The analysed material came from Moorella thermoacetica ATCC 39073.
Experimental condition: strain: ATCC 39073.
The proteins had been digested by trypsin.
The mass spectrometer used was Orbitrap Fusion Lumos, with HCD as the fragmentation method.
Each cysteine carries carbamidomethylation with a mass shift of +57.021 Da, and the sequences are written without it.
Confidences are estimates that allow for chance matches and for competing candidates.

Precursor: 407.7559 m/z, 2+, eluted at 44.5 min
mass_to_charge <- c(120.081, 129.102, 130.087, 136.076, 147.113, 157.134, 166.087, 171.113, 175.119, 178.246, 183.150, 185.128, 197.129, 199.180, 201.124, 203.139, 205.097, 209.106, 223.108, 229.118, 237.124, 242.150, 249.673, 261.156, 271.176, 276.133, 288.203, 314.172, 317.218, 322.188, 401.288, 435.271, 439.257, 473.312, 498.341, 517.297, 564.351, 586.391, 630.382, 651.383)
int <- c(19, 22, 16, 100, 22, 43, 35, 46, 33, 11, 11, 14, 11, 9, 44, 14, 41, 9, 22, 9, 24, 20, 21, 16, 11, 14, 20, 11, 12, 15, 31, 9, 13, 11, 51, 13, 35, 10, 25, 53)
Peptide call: AILAELGK - 95%
PTMs: none; Elemental formula: C37H67N9O11; Theoretical neutral mass: 813.4960 Da; Matched intensity: 18%; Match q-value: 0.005
Peaks accounted for:
m/z 129.102: y1-H2O
m/z 130.087: y1-NH3
m/z 147.113: y1
m/z 157.134: a2
m/z 185.128: b2
m/z 317.218: y3
m/z 517.297: y5
m/z 630.382: y6